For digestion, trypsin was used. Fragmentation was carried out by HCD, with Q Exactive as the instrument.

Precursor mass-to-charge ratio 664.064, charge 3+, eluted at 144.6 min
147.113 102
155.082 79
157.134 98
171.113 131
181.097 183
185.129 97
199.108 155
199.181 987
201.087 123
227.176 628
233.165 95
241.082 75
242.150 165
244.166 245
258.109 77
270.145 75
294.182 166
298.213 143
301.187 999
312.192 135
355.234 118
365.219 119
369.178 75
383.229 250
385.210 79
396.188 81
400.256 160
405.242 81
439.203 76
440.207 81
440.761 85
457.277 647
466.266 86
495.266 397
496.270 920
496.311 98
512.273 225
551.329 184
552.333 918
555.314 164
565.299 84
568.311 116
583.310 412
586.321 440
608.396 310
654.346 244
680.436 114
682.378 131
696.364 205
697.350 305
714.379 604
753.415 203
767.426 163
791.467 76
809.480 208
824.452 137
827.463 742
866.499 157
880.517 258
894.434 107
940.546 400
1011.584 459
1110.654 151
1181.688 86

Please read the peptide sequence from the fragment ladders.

Taking the precursor at m/z 664.064 with its charge of 3+, we get a neutral mass of 1989.170 Da.

y ladder, starting at 19.018 for water plus a proton, read from the C-terminus:
y1 147.113: +128.095 = K
y2 244.166: +97.053 = P
y3 301.187: +57.021 = G
y4 400.256: +99.069 = V
y5 457.277: +57.021 = G
y6 586.321: +129.044 = E
y7 714.379: +128.058 = Q
y8 827.463: +113.084 = L/I
y9 940.546: +113.083 = L/I
y10 1011.584: +71.038 = A
y11 1110.654: +99.070 = V
y12 1181.688: +71.034 = A
From the last y ion to the whole peptide (MH+): 808.49 = a stretch that the mass alone does not identify

From the N-terminus, the b series, with one proton (1.007) as its origin:
b2 227.176: +226.169 = a mass that would fit L/I + L/I
b3 298.213: +71.037 = A
b5 496.311: +198.098 = tentatively P + T, order unknown
b7 680.436: +184.125 = tentatively A + L/I, order unknown
b8 809.480: +129.044 = E
b9 880.517: +71.037 = A

Partial sequence: {226.169}A{198.098}{184.125}EAVALLQEGVGPK. L = Leu or Ile.

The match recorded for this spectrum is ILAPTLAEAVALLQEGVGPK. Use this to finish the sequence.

The gap of 226.169 is IL, calculated 226.168.
The gap of 198.098 is PT, calculated 198.100.
The gap of 184.125 is LA, calculated 184.121.
Its calculated mass is 1989.151 Da, and the precursor gives 1989.170.

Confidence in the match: 90%
Ion assignments:
y3+ 301.187
a2+ 199.181
y8+ 827.463
y5+ 457.277
b2+ 227.176
y7+ 714.379
y10+ 1011.584
y6+ 586.321
int PTLAEA 583.310
y9+ 940.546
y7-NH3+ 697.350
b9+ 880.517
y4-NH3+ 383.229
y2+ 244.166
int PTLAE 512.273
b8+ 809.480
y7-H2O+ 696.364
int PT-H2O 181.097
int PTL-H2O 294.182
int LQ 242.150
y4+ 400.256
int PT 199.108
y11+ 1110.654
b3+ 298.213
int PTL 312.192
y14-H2O++ 682.378
int AV 171.113
int AE 201.087
int LLQ 355.234
y6-H2O+ 568.311
b7+ 680.436
y1+ 147.113
int LA-CO 157.134
b5+ 496.311
int LA 185.129
y12+ 1181.688
int LAEA 385.210
int GP 155.082
int QE 258.109
b8-H2O+ 791.467
int APT 270.145